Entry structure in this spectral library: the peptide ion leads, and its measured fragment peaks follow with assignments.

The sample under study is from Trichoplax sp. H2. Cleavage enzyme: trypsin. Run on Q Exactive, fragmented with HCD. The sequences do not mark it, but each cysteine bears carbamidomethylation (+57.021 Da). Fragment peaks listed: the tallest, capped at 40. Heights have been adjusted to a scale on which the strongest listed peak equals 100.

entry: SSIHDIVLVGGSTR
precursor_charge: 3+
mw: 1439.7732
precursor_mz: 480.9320
mz_values: [70.066, 72.081, 74.061, 84.045, 84.081, 86.097, 96.759, 101.071, 104.053, 110.072, 120.081, 129.102, 130.086, 136.075, 147.113, 172.115, 175.119, 182.128, 185.165, 187.144, 199.180, 200.139, 210.123, 215.138, 217.136, 228.134, 230.114, 233.165, 301.186, 357.249, 420.220, 472.252, 477.241, 507.265, 540.242, 576.309, 653.326, 689.392, 716.423, 752.389]
intensity_values: [13, 66, 14, 7, 12, 100, 6, 3, 15, 8, 26, 16, 12, 20, 10, 9, 9, 4, 7, 16, 3, 4, 3, 3, 27, 3, 3, 6, 10, 3, 6, 3, 38, 3, 8, 8, 7, 3, 3, 6]
annotation: [null, "immonium V", "immonium T", null, null, "immonium L/I", null, null, null, "immonium H", null, null, null, null, null, null, "y(1)", null, null, null, null, null, null, null, null, null, null, null, null, null, "y(4)", null, "y(5)", null, "b(5)", "y(6)", "b(6)", "y(7)", null, "b(7)"]
Match confidence: 0.99

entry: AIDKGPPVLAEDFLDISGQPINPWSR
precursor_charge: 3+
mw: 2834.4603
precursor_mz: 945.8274
mz_values: [201.124, 226.118, 235.108, 244.129, 262.151, 263.104, 273.118, 294.180, 316.113, 325.187, 376.186, 435.235, 481.788, 485.272, 490.261, 491.210, 545.283, 594.325, 603.822, 659.325, 677.353, 691.291, 707.405, 778.445, 791.409, 804.373, 869.461, 891.533, 962.567, 997.522, 1054.542, 1091.615, 1124.555, 1141.574, 1206.640, 1254.659, 1353.697, 1369.681, 1581.822, 1582.822]
intensity_values: [8, 4, 4, 7, 7, 4, 5, 4, 6, 13, 7, 13, 4, 6, 5, 6, 54, 5, 7, 28, 4, 6, 4, 17, 7, 6, 100, 14, 8, 7, 31, 5, 4, 39, 11, 7, 5, 11, 5, 6]
annotation: ["internal IS", "internal QP", "internal DF-CO", "internal DK", "y(2)", "internal DF", "internal SGQ", "internal PPV", "internal AED", "internal PIN", "internal DFL", "y(7) 2+", "b(10) 2+", "b(5)", "y(8)-H2O 2+", "internal DFLD", "y(4)", null, "b(12) 2+", "y(5)", "b(13) 2+", null, null, "b(8)", "b(15) 2+", null, "y(7)", "b(9)", "b(10)", "y(8)", "y(9)", "b(11)", "y(10)-NH3", "y(10)", "b(12)", "y(11)", "b(13)", "y(12)", "b(15)", "b(15) isotope"]
Match confidence: 0.99